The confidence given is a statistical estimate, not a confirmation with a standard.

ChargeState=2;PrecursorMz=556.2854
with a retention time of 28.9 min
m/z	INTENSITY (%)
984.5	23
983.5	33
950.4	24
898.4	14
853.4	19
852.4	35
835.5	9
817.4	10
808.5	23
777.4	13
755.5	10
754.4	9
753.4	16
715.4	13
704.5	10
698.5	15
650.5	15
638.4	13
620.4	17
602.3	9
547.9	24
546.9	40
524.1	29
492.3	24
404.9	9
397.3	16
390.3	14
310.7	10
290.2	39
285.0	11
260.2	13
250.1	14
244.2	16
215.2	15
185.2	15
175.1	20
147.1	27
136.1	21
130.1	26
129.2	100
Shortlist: {"KMVDQLFCK": "confident, 99%"}
Mods: none
Elemental formula: C49H82N12O13S2
Calculated mass: 1110.5566 Da
Precursor error: -0.3 ppm
Matched intensity: 53%
Protein match: General transcription factor II-I (Gtf2i, Q9ESZ8)
Location: 468-476
Peak assignments:
- 129.2: y1-18
- 147.1: y1
- 250.1: y2
- 260.2: b2
- 397.3: y3
- 492.3: y8^2 or y4-18
- 546.9: precursor-18^2
- 602.3: b5
- 620.4: y5-18
- 638.4: y5
- 715.4: b6
- 753.4: y6
- 754.4: y6+i
- 835.5: y7-17
- 852.4: y7
- 853.4: y7+i
- 983.5: y8
- 984.5: y8+i

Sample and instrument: The sample comes from Mus musculus. Proteins were digested with trypsin. MS/MS on Orbitrap Fusion, fragmentation by HCD. MS2 resolution: low (0.5 m/z tolerance).